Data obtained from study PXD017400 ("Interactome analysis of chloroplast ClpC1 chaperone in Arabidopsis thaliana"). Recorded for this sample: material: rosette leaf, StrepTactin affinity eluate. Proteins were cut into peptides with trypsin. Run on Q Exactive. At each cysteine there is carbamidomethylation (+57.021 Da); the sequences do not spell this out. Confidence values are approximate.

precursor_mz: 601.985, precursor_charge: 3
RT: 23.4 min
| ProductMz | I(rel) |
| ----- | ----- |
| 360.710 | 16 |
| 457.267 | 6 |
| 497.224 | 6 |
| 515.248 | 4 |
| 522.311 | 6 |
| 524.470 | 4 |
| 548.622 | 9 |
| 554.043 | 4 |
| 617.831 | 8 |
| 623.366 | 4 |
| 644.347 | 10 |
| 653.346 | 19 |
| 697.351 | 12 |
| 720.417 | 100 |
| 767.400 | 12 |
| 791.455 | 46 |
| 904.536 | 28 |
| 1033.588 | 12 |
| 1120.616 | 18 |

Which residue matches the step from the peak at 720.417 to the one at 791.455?
The step is 71.038; alanine (A) has residue mass 71.037 and matches it.

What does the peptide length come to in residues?
It has 17 residues.

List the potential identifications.
AAQDIANSELAPTHPIR 99%

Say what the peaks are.
720.42 -> y6; 791.46 -> y7; 904.54 -> y8; 653.35 -> y12 2+; 1120.62 -> y10; 360.71 -> y6 2+; 767.40 -> y14 2+; 1033.59 -> y9; 644.35 -> y12-H2O 2+; 617.83 -> y11 2+; 522.31 -> y4; 623.37 -> y5

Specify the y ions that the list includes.
y4, y5, y6, y7, y8, y9, y10, y11, y12 and y14.